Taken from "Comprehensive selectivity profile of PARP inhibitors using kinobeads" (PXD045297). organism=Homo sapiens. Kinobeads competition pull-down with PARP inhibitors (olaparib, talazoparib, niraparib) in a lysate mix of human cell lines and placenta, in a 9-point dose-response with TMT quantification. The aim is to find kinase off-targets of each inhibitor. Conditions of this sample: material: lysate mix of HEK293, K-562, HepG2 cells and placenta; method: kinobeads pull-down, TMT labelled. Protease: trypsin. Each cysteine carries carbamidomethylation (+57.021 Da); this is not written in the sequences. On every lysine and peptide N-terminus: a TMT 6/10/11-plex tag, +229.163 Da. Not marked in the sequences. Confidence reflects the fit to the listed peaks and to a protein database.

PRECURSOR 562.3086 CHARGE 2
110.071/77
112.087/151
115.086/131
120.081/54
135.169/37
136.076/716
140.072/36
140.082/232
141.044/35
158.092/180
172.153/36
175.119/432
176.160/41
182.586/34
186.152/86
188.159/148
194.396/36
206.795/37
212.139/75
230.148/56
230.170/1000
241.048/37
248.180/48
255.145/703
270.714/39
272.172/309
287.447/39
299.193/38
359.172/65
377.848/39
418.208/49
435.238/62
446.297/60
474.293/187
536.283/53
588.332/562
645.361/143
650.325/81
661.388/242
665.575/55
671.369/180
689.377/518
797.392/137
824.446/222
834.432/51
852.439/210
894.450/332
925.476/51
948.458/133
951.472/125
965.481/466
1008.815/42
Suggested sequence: PFNTYPR (0.99)
Molecular formula: C50[13C]4H79N12[15N]O13 | Precursor mass error: +0.1 ppm | Bond coverage: 6 of 6 | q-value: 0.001 | Observed mass: 1122.603 Da
Matched peaks: 112.09 [immonium R-NH3], 120.08 [immonium F], 136.08 [immonium Y], 158.09 [y1-NH3], 175.12 [y1], 230.17 [tag ion], 255.15 [y2-NH3], 272.17 [y2], 418.21 [y3-NH3], 435.24 [y3], 446.30 [a2], 474.29 [b2], 536.28 [y4], 588.33 [b3], 650.33 [y5], 661.39 [a4], 671.37 [b4-H2O], 689.38 [b4], 797.39 [y6], 824.45 [a5], 834.43 [b5-H2O], 852.44 [b5]